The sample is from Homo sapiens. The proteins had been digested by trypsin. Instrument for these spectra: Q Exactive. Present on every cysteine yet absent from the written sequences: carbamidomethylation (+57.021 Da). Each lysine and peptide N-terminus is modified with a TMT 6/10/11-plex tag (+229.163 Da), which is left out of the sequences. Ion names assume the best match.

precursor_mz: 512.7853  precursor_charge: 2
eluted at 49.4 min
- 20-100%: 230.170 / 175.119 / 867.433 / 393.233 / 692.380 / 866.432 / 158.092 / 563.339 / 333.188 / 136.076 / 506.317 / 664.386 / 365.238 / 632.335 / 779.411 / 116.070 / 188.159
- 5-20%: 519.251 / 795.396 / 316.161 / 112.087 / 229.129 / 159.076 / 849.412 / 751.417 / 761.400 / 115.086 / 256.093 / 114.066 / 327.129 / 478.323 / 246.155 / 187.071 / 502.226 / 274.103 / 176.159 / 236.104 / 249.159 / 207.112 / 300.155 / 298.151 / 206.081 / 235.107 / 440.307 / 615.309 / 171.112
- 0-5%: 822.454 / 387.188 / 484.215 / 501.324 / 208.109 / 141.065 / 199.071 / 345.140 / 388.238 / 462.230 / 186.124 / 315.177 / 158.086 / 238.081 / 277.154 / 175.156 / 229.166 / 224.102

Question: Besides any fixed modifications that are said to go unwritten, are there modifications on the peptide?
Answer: The answer is no.

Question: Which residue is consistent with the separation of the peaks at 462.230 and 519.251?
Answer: The residue mass of glycine (G) is 57.021, which matches the gap of 57.021.

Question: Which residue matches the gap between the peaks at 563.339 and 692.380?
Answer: The spacing comes out at 129.041. That corresponds to glutamate (E), residue mass 129.043.

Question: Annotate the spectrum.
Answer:
m/z 175.119: y1
m/z 246.155: y2
m/z 333.188: y3
m/z 462.230: y4
m/z 519.251: y5
m/z 632.335: y6
m/z 393.233: b1
m/z 506.317: b2
m/z 563.339: b3
m/z 692.380: b4
m/z 779.411: b5
m/z 158.092: y1-NH3
m/z 229.129: y2-NH3
m/z 315.177: y3-H2O
m/z 316.161: y3-NH3
m/z 502.226: y5-NH3
m/z 615.309: y6-NH3
m/z 761.400: b5-H2O
m/z 365.238: a1
m/z 478.323: a2
m/z 664.386: a4
m/z 751.417: a5
m/z 141.065: SA-H2O internal
m/z 159.076: SA internal
m/z 171.112: IG internal
m/z 187.071: GE internal
m/z 256.093: GES-H2O internal
m/z 274.103: GES internal
m/z 300.155: IGE internal
m/z 345.140: GESA internal
m/z 387.188: IGES internal
m/z 112.087: imm(R-NH3)
m/z 136.076: imm(Y)
m/z 230.170: intact tag

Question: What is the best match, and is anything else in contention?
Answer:
- YIGESAR - 0.99

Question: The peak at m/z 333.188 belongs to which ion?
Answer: The ion at m/z 333.188 is y3, corresponding to the last 3 residues (SAR), charge 1+.

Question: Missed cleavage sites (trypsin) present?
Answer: No.